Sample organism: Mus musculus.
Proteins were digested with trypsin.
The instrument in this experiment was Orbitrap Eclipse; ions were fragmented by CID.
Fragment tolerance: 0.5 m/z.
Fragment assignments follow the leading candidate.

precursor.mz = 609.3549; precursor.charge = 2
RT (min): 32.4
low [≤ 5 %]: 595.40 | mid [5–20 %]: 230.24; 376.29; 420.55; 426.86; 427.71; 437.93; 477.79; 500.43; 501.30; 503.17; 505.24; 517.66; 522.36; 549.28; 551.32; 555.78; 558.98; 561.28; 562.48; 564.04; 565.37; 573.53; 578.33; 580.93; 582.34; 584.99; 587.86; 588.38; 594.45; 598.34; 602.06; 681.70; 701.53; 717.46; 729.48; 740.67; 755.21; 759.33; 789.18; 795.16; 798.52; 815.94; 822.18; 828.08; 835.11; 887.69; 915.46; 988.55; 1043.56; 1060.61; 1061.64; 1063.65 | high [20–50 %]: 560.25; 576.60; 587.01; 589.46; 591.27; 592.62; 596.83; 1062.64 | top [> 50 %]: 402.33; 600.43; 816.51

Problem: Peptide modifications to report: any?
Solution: Yes, the peptide has a TMT 6/10/11-plex tag on the N-terminus.

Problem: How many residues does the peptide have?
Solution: It has 9 residues.

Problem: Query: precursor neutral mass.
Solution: In daltons, 1216.695, from (m/z − 1.00728) × 2.

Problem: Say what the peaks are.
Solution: {"y3": 402.33, "y6": 717.46, "b3": 501.30, "b5": 701.53, "b6": 816.51, "b7": 915.46, "b8": 1043.56, "b4-H2O": 582.34, "b6-H2O": 798.52}

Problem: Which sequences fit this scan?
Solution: (tmt)-TGLVTDVQR [high]

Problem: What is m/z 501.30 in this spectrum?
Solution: The ion at m/z 501.30 is b3, corresponding to the first 3 residues (TGL), charge 1+.

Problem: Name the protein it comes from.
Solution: BUD13 homolog (Bud13, Q8R149), residues 447 to 455.

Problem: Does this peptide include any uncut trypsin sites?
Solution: Missed cleavages: none.

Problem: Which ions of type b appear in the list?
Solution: b3, b5, b6, b7 and b8.